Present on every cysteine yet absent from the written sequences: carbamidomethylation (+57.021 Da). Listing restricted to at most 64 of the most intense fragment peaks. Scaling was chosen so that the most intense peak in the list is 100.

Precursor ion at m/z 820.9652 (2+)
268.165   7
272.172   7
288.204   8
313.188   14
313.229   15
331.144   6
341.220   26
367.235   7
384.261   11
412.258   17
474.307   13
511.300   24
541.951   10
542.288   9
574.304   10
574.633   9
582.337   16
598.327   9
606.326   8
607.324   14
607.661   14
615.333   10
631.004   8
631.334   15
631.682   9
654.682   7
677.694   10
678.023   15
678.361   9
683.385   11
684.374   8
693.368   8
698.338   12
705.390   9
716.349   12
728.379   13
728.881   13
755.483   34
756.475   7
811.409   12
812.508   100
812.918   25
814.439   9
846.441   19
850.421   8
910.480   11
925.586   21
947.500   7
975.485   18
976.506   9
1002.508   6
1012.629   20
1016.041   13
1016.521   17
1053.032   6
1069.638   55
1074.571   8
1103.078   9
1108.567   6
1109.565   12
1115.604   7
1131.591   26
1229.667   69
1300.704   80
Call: AGLVACGSIGPALSVLR, secure
Mods: only the fixed ones; Precursor mass error: +4.8 ppm; Share of listed intensity explained: 50%; Bonds covered: 9 of 16; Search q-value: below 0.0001; Protein's organism: Myxococcus xanthus; Observed mass: 1639.916 Da; Residues whose order the peaks leave open: A1-V4, P11-L13, S14-V15, L16-R17
Matched peaks:
- y8, 812.508
- y13, 1300.704
- y12, 1229.667
- y11, 1069.638
- y7, 755.483
- b4, 341.220
- y9, 925.586
- y10, 1012.629
- b5, 412.258
- y4, 474.307
- b9-H2O, 811.409
- b8-H2O, 698.338
- b8, 716.349
- a5, 384.261
- y12++, 615.333
- y2, 288.204
- y12-H2O++, 606.326
- internal-IGP, 268.165
- internal-VAC, 331.144
Probably co-isolated: RGQGPETTIVHHAAPAPVAASVGVEYTAPAAPR [z=4] - y2 272.172, y5 511.300, y6 582.337, y7 683.385, y11 1131.591

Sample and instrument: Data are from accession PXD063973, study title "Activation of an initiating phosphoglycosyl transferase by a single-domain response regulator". The sample material stems from Myxococcus xanthus DK 1622. Experimental condition: strain: DK1622 background; material: cells. Proteolysis was carried out with trypsin. Note that the data were acquired on Orbitrap Exploris 480 with HCD fragmentation.